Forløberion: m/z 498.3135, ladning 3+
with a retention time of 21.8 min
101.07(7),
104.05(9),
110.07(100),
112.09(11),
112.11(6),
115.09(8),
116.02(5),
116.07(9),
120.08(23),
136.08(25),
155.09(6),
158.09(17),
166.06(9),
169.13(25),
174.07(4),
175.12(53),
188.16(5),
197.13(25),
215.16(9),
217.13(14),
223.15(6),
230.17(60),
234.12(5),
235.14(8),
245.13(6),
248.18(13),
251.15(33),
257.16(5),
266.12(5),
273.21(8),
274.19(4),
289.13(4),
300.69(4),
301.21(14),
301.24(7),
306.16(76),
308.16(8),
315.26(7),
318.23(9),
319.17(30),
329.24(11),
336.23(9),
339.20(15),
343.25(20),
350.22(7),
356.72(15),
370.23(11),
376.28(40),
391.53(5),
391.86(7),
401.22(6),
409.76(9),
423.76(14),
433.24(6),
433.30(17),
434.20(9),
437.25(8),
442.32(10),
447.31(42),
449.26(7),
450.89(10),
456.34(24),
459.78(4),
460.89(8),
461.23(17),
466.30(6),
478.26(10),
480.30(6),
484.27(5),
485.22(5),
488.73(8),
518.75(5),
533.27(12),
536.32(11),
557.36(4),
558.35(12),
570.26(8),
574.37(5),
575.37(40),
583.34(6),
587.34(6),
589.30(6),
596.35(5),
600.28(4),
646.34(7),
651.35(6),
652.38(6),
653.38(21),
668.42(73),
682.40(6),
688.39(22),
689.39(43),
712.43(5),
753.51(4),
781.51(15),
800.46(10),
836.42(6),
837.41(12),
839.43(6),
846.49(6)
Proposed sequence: [+229.1629]-ILPDIHQAK[+229.1629]
Estimated probability: 99%
Next best: n/a
PTMs: a TMT 6/10/11-plex tag on the N-terminus and a TMT 6/10/11-plex tag on K9 | Formula: C63[13C]8H119N15[15N]2O17 | Mass error: +0.5 ppm | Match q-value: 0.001 | Residues whose order the peaks leave open: P3-D4
Annotation:
  110.07 imm H
  668.42 b4
  230.17 whole tag
  447.31 y2
  376.28 y1
  575.37 y3
  456.34 b2
  343.25 b1
  356.72 y4(2+)
  781.51 b5
  558.35 y3-17
  315.26 a1
  101.07 imm Q
  712.43 y4
  459.78 b6(2+)
  753.51 a5
  557.36 y3-18

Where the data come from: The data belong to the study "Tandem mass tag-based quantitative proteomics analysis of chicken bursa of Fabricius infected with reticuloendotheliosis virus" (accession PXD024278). Species sampled: Gallus gallus. Recorded for this sample: strain: specific-pathogen-free chicken; material: bursa of Fabricius; fraction: 8. Digested with trypsin. Precursors were fragmented using HCD; instrument: Q Exactive Plus.